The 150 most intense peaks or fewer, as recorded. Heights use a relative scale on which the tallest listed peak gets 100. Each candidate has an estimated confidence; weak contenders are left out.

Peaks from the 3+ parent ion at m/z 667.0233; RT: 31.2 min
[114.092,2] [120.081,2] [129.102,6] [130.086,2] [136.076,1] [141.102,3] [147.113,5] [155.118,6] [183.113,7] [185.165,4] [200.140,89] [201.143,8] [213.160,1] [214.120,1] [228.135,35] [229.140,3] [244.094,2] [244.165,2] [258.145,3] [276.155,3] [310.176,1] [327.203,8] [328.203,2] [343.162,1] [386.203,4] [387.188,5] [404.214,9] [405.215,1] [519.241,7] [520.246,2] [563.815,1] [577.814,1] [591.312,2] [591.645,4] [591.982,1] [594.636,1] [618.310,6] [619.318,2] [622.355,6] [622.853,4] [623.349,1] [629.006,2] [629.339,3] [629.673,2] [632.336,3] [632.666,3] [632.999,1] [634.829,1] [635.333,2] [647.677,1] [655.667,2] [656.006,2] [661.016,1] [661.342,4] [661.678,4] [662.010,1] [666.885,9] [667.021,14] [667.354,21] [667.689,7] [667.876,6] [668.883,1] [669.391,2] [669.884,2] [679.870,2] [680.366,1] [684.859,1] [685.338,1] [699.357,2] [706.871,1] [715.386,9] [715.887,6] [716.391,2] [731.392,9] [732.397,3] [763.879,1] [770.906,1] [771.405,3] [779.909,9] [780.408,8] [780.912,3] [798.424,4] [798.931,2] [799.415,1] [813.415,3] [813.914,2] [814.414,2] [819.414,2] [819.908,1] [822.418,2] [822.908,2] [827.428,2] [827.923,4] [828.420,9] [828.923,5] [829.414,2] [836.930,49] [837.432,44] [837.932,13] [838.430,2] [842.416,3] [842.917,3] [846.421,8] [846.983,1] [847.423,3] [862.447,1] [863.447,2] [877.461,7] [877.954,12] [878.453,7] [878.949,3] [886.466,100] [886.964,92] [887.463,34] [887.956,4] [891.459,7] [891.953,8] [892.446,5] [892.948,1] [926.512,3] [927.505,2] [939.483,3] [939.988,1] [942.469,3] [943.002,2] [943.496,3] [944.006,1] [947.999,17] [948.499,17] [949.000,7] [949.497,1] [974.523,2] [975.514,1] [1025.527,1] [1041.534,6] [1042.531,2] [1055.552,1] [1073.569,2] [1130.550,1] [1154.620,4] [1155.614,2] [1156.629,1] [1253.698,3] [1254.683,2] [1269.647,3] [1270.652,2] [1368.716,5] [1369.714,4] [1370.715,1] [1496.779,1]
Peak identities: y1 +K at 147.113, y2 +E at 276.155, y3 +Q at 404.214, y4 +D at 519.241, y5 +V at 618.310, y6 +I at 731.392, y7 +D at 846.421, y8 +K at 974.523, y10++ +RI at 622.355, y11++ +D at 679.870, y12++ +A at 715.386, y13++ +E at 779.909, y14++ +N at 836.930, y15++ +V at 886.466, y15+++ at 591.312, y16++ +I at 943.002, y16+++ at 629.006, b2 +NI at 228.135, b3 +V at 327.203, b11++ at 634.829, b14++ +IVD at 798.424, b15++ +Q at 862.447, y1-H2O at 129.102, y1-NH3 at 130.086, y2-H2O at 258.145, y3-H2O at 386.203, y3-NH3 at 387.188, y12-NH3++ at 706.871, y13-H2O++ at 770.906, y14-H2O++ at 827.923, y15-H2O++ at 877.461, y15-NH3++ at 877.954, b3-NH3 at 310.176, a2 at 200.140, precursor-H2O+++ at 661.016, precursor-NH3+++ at 661.342, precursor+++ at 667.021, IV-CO internal at 185.165, IV internal at 213.160, VN internal at 214.120, NE internal at 244.094, VNE internal at 343.162, a2 isotope at 201.143, b2 isotope at 229.140, y3 isotope at 405.215, y4 isotope at 520.246, y15+++ isotope at 591.645, y15+++ 2nd isotope at 591.982, y5 isotope at 619.318, y10++ isotope at 622.853, y10++ 2nd isotope at 623.349, y16+++ isotope at 629.339, y16+++ 2nd isotope at 629.673, precursor-NH3+++ isotope at 661.678, precursor-NH3+++ 2nd isotope at 662.010, precursor+++ isotope at 667.354, precursor+++ 2nd isotope at 667.689, y11++ isotope at 680.366, y12++ isotope at 715.887, y12++ 2nd isotope at 716.391, y6 isotope at 732.397, y13-H2O++ isotope at 771.405, y13++ isotope at 780.408, y13++ 2nd isotope at 780.912, b14++ isotope at 798.931, y14++ isotope at 837.432, y14++ 2nd isotope at 837.932, y14++ 3rd isotope at 838.430, y7 isotope at 847.423, y15-NH3++ isotope at 878.453, y15-NH3++ 2nd isotope at 878.949, y15++ isotope at 886.964, y15++ 2nd isotope at 887.463, y15++ 3rd isotope at 887.956, y16++ isotope at 943.496, y16++ 2nd isotope at 944.006
First choice: NIVNEADRIKDIVDQEK - 99%
Modifications: none | Formula: C84H143N25O31 | Calculated mass: 1998.0382 Da | Backbone bonds with an ion: 15 of 16 | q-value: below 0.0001 | Taxon: Cellulophaga lytica | Neutral mass: 1998.048 Da | Stretches of unproven order: R8-I9

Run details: Species in the dataset: Cellulophaga lytica and Pseudosulfitobacter pseudonitzschiae. Experimental condition: material: cells from agar colonies; medium: RMAR agar (1.2% agar). The proteins were cleaved with trypsin. Peptides were fragmented with HCD and the spectra were recorded on Orbitrap Exploris 480.